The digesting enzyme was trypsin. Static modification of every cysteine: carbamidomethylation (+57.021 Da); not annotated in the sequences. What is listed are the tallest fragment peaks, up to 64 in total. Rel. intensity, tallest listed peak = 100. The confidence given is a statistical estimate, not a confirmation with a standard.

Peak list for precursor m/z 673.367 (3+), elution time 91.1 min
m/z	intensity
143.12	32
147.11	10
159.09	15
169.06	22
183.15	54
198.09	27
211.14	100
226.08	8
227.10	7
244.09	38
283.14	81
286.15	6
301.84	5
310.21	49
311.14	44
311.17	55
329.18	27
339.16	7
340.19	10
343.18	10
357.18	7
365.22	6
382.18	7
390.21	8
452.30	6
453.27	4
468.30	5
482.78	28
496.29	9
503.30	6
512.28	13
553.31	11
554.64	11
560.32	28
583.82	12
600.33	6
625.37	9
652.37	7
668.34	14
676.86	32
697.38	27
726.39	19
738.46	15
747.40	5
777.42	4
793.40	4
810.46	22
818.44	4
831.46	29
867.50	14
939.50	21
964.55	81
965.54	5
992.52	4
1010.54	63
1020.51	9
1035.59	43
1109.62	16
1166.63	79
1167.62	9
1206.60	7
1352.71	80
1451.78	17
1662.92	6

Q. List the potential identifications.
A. EGGIPLVWGVAELHGLGWK
Match confidence: 99%

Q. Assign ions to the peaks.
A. y1 147.11 | immonium W 159.09 | b2-H2O 169.06 | internal IP-CO 183.15 | internal IP 211.14 | b3-H2O 226.08 | b3 244.09 | internal VW 286.15 | internal PLV 310.21 | a4 329.18 | b4-H2O 339.16 | internal VWG 343.18 | b4 357.18 | y3 390.21 | internal PLVW 496.29 | y4 503.30 | internal PLVWG 553.31 | y5 560.32 | y11++ 583.82 | y12-NH3++ 668.34 | y12++ 676.86 | y6 697.38 | y13++ 726.39 | y7 810.46 | y15++ 831.46 | y8 939.50 | y9-H2O 992.52 | y9 1010.54 | y10 1109.62 | y11 1166.63 | y12 1352.71 | y13 1451.78

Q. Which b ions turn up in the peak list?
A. b3 and b4.